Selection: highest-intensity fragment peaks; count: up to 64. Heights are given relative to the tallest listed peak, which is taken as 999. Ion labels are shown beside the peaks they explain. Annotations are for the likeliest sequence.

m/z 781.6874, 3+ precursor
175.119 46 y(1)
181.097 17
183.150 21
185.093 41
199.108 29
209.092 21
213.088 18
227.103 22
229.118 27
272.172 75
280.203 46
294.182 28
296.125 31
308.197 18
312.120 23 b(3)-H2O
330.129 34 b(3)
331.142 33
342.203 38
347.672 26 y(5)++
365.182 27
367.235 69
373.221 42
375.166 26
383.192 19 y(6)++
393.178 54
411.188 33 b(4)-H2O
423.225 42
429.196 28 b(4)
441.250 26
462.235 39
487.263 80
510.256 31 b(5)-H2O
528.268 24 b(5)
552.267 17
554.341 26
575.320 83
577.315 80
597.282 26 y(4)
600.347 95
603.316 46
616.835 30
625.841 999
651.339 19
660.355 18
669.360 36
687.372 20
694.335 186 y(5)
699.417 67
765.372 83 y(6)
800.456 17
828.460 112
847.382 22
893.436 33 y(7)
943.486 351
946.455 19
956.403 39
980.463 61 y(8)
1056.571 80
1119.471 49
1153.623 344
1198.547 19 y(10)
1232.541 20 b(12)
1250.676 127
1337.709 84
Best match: EAEVVLC(cam)GGTESMSQAPYC(cam)VR
Conf.: almost certain
Next best: none close
Calculated mass: 2342.0341 Da | Mass error: +2.7 ppm | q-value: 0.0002 | Residues whose order the peaks leave open: E1-E3, L6-E11, Y18-V20
Probable co-eluting peptide: EPSPPIDEVINTPR (2+), giving b(2) 227.103, y(2) 272.172, y(3) 373.221, y(4) 487.263, y(5) 600.347, y(6) 699.417, y(7) 828.460, y(8) 943.486, y(9) 1056.571, y(10) 1153.623, y(11) 1250.676, y(12) 1337.709

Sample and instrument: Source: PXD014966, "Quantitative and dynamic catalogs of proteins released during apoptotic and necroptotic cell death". Sample source (organism): Homo sapiens. Enzyme used for proteolysis: trypsin. Fragmented using HCD.